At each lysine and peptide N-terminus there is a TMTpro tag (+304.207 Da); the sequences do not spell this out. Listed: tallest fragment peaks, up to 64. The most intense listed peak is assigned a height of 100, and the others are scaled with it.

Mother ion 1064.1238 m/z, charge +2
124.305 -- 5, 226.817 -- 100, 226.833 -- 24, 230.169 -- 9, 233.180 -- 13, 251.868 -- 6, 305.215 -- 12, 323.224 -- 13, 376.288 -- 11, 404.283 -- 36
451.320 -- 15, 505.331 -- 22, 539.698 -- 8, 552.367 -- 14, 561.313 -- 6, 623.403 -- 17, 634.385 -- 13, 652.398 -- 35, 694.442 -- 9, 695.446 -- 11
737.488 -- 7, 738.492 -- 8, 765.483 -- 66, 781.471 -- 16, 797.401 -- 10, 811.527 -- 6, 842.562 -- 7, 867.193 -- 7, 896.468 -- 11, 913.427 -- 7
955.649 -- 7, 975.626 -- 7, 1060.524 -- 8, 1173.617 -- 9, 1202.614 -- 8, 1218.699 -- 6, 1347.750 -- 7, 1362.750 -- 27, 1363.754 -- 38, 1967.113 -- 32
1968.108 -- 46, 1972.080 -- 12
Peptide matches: {"VTFLPINQESAATK": "90%"}
Modified residues: only the fixed ones
Calculated mass: 2126.2233 Da
Bonds covered: 10 of 13
Residues the ladder does not order: P5-I6, N7-E9
Labelled peaks: 451.320 y1 +K | 552.367 y2 +T | 623.403 y3 +A | 694.442 y4 +A | 781.471 y5 +S | 1362.750 y10 | 404.283 b1 +V | 505.331 b2 +T | 652.398 b3 +F | 765.483 b4 +L | 975.626 b6 +PI | 634.385 b3-18 | 376.288 a1 | 737.488 a4 | 305.215 intact tag | 1363.754 y10+i

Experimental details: The proteins had been digested by trypsin. Spectrometer: Orbitrap Fusion Lumos.